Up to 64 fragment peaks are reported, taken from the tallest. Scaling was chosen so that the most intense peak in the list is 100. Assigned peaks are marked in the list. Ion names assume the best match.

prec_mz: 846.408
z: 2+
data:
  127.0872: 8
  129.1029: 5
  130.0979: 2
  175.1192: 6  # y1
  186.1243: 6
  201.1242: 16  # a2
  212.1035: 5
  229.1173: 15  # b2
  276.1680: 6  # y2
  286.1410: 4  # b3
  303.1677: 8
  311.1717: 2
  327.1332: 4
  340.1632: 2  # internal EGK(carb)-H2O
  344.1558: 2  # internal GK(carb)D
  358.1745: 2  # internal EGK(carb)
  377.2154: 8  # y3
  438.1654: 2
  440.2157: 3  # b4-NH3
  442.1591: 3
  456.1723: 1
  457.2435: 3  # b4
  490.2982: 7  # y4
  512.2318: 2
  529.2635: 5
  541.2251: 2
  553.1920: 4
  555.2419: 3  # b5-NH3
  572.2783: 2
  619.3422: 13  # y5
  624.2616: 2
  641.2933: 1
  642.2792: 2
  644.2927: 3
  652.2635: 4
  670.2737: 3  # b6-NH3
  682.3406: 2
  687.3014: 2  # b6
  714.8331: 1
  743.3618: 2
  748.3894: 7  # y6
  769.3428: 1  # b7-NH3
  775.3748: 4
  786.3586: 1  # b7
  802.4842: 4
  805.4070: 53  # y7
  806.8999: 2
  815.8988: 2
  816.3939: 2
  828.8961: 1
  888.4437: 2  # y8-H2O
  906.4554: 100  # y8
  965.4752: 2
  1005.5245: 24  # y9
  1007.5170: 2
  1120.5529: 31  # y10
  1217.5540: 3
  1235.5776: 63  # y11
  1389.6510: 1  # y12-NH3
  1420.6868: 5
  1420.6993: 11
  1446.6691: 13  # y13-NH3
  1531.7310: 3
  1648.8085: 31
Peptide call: VEGK(carb)DDVTGEELTTR (confidence 0.70) / (carb)-VEGKDDVTGEELTTR (confidence 0.20)
Positional isomers that this scan does not fully resolve.
Source protein: Adenylate kinase (adk, A0A7H8UJV8)
Protein positions: 142-156
Observed mass: 1690.801 Da

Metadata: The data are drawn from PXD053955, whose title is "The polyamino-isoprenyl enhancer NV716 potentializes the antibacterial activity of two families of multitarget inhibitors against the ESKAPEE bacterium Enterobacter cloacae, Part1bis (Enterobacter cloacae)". The sample is from Enterobacter cloacae. Sample details: strain: ATCC 23355; material: cell lysate; extract: streptavidin enrichment of click-labelled proteins. Cleaved with trypsin. Acquisition was done on Q Exactive Plus. Fragment peaks have been charge-reduced to 1+ wherever their charge could be determined.